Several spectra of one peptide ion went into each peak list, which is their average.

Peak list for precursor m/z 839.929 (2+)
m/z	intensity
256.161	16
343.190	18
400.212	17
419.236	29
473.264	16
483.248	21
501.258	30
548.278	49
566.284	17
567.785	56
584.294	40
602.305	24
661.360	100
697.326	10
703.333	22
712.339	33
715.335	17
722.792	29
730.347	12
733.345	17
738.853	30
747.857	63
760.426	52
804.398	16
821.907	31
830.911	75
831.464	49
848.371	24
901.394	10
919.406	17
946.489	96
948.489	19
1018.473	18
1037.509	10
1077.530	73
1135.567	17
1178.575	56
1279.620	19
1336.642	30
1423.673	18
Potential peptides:
- ALASGTTMDAVLEMLR | 99%
Mods: none
Monoisotopic mass: 1677.8430 Da
Bonds covered: 13 of 15
Source protein: Indole-3-glycerol phosphate lyase, chloroplastic (BX1, P42390)
Position in protein: 157-172
Protein's organism: Zea mays
Peak labels: 419.24: y3 | 548.28: y4 | 661.36: y5 | 760.43: y6 | 831.46: y7 | 946.49: y8 | 1077.53: y9 | 1178.58: y10 | 1279.62: y11 | 1336.64: y12 | 1423.67: y13 | 712.34: y13++ | 747.86: y14++ | 804.40: y15++ | 256.16: b3 | 343.19: b4 | 400.21: b5 | 501.26: b6 | 602.31: b7 | 733.35: b8 | 848.37: b9 | 919.41: b10 | 1018.47: b11 | 703.33: y13-H2O++ | 738.85: y14-H2O++ | 483.25: b6-H2O | 584.29: b7-H2O | 715.34: b8-H2O | 901.39: b10-H2O | 473.26: a6 | 830.91: p-H2O++

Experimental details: organism=Zea mays. MS/MS fragmentation: CID.